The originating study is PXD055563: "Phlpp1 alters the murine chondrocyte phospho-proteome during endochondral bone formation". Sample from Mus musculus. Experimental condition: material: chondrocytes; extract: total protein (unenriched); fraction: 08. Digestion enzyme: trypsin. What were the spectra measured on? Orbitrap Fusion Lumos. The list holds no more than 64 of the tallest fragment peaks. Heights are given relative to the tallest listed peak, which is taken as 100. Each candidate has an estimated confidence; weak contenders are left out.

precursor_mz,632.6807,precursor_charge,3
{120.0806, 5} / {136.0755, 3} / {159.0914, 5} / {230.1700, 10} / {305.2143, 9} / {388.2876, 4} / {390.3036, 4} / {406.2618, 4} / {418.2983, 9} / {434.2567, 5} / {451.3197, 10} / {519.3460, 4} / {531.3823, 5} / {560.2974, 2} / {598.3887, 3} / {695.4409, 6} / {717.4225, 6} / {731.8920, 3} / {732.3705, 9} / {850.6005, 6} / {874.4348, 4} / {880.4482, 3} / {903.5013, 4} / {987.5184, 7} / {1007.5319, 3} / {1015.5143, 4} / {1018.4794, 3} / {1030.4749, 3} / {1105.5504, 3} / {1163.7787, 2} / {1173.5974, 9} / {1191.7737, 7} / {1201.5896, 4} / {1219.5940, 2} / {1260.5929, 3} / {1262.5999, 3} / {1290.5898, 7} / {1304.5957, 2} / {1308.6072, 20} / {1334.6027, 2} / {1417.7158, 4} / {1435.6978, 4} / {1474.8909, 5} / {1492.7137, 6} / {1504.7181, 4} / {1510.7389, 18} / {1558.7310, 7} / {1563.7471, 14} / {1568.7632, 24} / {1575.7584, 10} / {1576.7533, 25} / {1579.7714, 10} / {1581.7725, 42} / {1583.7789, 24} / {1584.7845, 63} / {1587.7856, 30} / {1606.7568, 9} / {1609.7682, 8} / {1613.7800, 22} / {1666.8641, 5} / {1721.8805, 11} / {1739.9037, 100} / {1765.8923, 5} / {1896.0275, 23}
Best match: unidentified
Precursor neutral mass: 1895.020 Da